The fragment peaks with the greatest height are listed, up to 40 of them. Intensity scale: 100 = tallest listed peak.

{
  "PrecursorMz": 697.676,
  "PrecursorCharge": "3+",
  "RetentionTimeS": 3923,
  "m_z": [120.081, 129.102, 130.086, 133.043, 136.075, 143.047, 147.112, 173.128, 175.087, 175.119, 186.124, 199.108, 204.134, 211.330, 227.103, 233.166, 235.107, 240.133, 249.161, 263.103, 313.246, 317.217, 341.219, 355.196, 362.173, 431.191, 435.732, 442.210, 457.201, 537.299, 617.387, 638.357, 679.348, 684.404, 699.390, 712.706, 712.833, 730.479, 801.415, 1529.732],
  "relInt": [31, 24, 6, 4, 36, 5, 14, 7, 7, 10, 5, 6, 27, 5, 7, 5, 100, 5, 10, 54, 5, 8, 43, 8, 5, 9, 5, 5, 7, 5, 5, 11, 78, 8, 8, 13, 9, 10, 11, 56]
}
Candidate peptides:
* DFVSLPEKDQMYTGYLGK - very strong, 99%
Elemental formula: C95H143N21O30S
Theoretical neutral mass: 2090.0030 Da
Explained intensity: 63%
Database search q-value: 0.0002
Protein: Melanotransferrin (413167, A0A7M7R699)
Position in protein: 423-440
Species: Apis mellifera
Observed mass: 2090.006 Da
Labelled peaks:
imm(F)	120.081
y1-H2O	129.102
y1-NH3	130.086
imm(Y)	136.075
y1	147.112
y2-H2O	186.124
internal PE-CO	199.108
y2	204.134
internal PE	227.103
a2	235.107
b2	263.103
y3	317.217
internal PEK	355.196
b3	362.173
b4-H2O	431.191
y5	537.299
y6	638.357
y7	801.415
y13	1529.732

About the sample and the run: Organism: Apis mellifera. Digestion was done with trypsin. Data were collected on Q Exactive.